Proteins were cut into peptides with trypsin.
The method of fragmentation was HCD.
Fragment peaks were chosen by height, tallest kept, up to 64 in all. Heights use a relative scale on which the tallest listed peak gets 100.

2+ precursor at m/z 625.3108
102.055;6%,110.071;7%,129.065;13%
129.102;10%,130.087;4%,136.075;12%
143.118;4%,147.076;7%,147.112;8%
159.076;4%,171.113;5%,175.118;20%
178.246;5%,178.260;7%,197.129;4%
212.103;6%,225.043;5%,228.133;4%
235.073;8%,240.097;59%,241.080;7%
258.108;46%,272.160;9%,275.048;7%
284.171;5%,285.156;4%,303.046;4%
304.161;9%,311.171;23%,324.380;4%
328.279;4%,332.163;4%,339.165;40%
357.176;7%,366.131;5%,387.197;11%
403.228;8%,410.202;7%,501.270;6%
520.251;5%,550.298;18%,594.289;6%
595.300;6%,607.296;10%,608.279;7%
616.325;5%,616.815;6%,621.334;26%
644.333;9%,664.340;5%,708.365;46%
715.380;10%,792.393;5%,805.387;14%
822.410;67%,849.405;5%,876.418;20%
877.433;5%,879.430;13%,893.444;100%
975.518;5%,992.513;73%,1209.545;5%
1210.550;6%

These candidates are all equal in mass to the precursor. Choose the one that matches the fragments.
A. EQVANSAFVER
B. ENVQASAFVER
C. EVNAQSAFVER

EQVANSAFVER (A). Ion types: b and y; matched: 12 for A, 7 for B and 7 for C.

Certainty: 99%
Fragment annotation:
y1: 175.118
y2: 304.161
y3: 403.228
y4: 550.298
y5: 621.334
y5²⁺: 311.171
y6: 708.365
y7: 822.410
y8: 893.444
y9: 992.513
b2: 258.108
b3: 357.176
y7-NH3: 805.387
y8-NH3: 876.418
b2-H2O: 240.097
b2-NH3: 241.080
b3-H2O: 339.165
b4-H2O: 410.202
a1: 102.055
internal VA-CO: 143.118
internal VA: 171.113
internal QV: 228.133
internal VAN: 285.156
Apparently also in the isolation window: TGLVSQYPQTR, charge 2, m/z 625.33; its peaks: b2 159.076, b3 272.160, y5 664.340, y6 792.393, y7 879.430